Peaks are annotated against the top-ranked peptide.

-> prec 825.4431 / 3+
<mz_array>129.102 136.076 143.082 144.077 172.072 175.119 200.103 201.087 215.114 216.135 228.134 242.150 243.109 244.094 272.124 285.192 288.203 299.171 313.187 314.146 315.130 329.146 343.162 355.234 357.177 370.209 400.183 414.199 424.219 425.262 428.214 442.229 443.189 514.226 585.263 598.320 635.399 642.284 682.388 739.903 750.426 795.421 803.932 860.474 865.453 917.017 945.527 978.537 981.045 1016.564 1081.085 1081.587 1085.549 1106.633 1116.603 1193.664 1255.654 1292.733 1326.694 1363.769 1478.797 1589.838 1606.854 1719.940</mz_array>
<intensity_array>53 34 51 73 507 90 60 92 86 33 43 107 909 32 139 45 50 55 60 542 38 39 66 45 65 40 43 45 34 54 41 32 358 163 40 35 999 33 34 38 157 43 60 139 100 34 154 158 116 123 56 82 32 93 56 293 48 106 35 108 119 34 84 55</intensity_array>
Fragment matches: 175.12 = y1, 288.20 = y2, 425.26 = y3, 635.40 = y5, 750.43 = y6, 865.45 = y7, 978.54 = y8, 1106.63 = y9, 1193.66 = y10, 1292.73 = y11, 1363.77 = y12, 682.39 = y12^2+, 1478.80 = y13, 739.90 = y13^2+, 1606.85 = y14, 803.93 = y14^2+, 1719.94 = y15, 860.47 = y15^2+, 917.02 = y16^2+, 945.53 = y17^2+, 981.05 = y18^2+, 1016.56 = y19^2+, 1081.09 = y20^2+, 1116.60 = y21^2+, 172.07 = b2, 243.11 = b3, 314.15 = b4, 443.19 = b5, 514.23 = b6, 585.26 = b7, 642.28 = b8, 1589.84 = y14-17, 795.42 = y14-17^2+, 1085.55 = b22-17^2+, 144.08 = a2, 215.11 = a3, 143.08 = internal AA, 200.10 = internal AAG, 201.09 = internal AE, 216.14 = internal SK, 242.15 = internal LQ, 244.09 = internal QD, 272.12 = internal AAE, 313.19 = internal AAGI, 315.13 = internal QDA, 329.15 = internal EAAG, 343.16 = internal AAAE, 355.23 = internal ILQ, 357.18 = internal LQD, 414.20 = internal QDAV, 428.21 = internal LQDA, 1081.59 = y20^2+ 13C
Assignment: (carb)-GAAAEAAGILQDAVSKLDDPLHLR
Match confidence: very strong
Mods: carbamylation on the N-terminus
Mass error: +6.0 ppm
Share of listed intensity explained: 93%
Bonds covered: 21 of 23
Species: Homo sapiens
Observed mass: 2473.307 Da
Stretches of unproven order: G1-A2, P20-L21

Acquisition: The sample is from Homo sapiens. The sample: clinical group: histologically normal; time: adult; material: natural killer cells; extract: basic reversed-phase peptide fractionation; method: basic reversed-phase fractionation, LTQ Orbitrap Elite; fraction: 24. The enzyme used for digestion was trypsin. The method of fragmentation was HCD.